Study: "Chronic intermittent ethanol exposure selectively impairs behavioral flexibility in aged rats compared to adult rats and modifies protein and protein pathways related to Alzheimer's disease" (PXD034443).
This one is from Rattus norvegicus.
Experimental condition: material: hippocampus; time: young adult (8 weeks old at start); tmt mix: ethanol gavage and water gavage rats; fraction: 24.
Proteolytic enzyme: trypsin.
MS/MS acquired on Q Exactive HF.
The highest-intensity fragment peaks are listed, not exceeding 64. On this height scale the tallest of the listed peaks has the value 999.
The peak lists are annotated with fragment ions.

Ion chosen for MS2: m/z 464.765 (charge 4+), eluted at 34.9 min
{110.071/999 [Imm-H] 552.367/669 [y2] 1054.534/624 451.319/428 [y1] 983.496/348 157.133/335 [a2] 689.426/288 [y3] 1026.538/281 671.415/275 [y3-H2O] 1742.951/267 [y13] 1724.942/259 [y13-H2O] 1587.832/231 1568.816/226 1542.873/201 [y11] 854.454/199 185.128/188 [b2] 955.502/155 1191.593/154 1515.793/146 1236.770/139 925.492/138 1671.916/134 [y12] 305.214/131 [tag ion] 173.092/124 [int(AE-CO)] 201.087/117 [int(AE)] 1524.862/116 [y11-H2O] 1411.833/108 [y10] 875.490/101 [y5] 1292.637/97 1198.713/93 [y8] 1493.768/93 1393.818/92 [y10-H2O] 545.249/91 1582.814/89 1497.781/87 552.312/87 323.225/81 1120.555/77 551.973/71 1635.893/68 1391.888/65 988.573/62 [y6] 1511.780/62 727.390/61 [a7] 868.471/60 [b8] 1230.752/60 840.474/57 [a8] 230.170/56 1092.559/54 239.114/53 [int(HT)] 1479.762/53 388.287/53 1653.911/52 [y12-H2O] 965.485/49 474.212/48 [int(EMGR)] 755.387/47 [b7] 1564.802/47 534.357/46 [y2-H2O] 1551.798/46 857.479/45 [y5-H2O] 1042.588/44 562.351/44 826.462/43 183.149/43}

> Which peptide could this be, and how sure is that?
IAEMGRPILGEHTK(tmtpro) [0.99]

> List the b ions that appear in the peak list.
b2, b7 and b8.

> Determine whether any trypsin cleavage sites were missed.
No missed sites.

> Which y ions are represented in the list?
y1, y2, y3, y5, y6, y8, y10, y11, y12 and y13.

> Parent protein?
Sodium/calcium exchanger 1 (Slc8a1, Q01728), residues 696 to 709 (not unique: other genes encoding it, 4).